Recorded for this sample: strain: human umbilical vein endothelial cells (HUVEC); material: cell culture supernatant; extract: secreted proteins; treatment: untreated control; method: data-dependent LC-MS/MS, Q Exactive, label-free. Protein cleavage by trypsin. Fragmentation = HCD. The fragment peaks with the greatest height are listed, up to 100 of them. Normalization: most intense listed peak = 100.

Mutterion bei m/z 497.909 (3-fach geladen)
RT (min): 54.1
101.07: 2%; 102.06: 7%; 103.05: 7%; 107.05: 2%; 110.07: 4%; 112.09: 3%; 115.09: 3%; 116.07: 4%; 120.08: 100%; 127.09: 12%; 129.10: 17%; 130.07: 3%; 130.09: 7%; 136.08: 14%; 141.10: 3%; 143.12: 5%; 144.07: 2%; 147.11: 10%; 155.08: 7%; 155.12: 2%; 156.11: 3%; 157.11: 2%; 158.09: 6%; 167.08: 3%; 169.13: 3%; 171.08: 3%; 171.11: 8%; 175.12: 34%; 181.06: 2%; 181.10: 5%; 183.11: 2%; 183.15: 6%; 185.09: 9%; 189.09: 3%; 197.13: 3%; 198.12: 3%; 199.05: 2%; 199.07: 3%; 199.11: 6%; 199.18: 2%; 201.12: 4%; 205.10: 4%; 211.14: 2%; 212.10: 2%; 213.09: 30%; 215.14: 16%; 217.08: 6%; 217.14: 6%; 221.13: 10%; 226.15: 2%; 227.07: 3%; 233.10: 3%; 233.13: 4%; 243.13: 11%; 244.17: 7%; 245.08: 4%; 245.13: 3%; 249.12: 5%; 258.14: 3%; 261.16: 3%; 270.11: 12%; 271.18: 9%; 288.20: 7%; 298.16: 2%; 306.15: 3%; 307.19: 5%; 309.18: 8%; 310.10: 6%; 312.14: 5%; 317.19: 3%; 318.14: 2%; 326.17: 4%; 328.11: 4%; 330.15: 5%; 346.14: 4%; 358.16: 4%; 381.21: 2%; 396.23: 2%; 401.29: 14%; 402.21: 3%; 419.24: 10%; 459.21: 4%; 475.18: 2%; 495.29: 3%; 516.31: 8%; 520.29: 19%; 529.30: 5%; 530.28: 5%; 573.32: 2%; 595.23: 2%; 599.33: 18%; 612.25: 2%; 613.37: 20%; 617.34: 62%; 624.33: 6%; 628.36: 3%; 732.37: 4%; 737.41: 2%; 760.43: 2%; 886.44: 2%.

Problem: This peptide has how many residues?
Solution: A total of 13 residues.

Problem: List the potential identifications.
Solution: LEDTFGPDPTMIR
Assignment confidence: 99%

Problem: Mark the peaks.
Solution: 102.06 -> imm E | 112.09 -> imm R-17 | 120.08 -> imm F | 127.09 -> internal-GP-28 | 155.08 -> internal-GP | 157.11 -> y(1)-18 | 158.09 -> y(1)-17 | 171.11 -> internal-PT-28 | 175.12 -> y(1) | 181.10 -> internal-PT-18 | 185.09 -> internal-PD-28 | 189.09 -> internal-DT-28 | 199.07 -> internal-DT-18 | 199.11 -> internal-PT | 205.10 -> internal-FG | 213.09 -> internal-PD | 215.14 -> a(2) | 217.08 -> internal-DT | 217.14 -> internal-MI-28 | 221.13 -> internal-TF-28 | 227.07 -> internal-ED-18 | 233.10 -> internal-TM | 243.13 -> b(2) | 245.08 -> internal-ED | 245.13 -> internal-MI | 249.12 -> internal-TF | 270.11 -> internal-GPD | 271.18 -> y(2)-17 | 288.20 -> y(2) | 306.15 -> internal-TFG | 309.18 -> y(5)^2+ | 312.14 -> internal-PTM-18 | 330.15 -> internal-PTM | 358.16 -> b(3) | 402.21 -> y(3)-17 | 419.24 -> y(3) | 459.21 -> b(4) | 520.29 -> y(4) | 599.33 -> y(5)-18 | 617.34 -> y(5) | 732.37 -> y(6) | 886.44 -> y(8)
Probable co-eluting peptide: KELSAVTFPDIIR (3+, m/z 496.95): 258.14 -> b(2) | 401.29 -> y(3) | 516.31 -> y(4) | 529.30 -> b(5) | 613.37 -> y(5) | 628.36 -> b(6)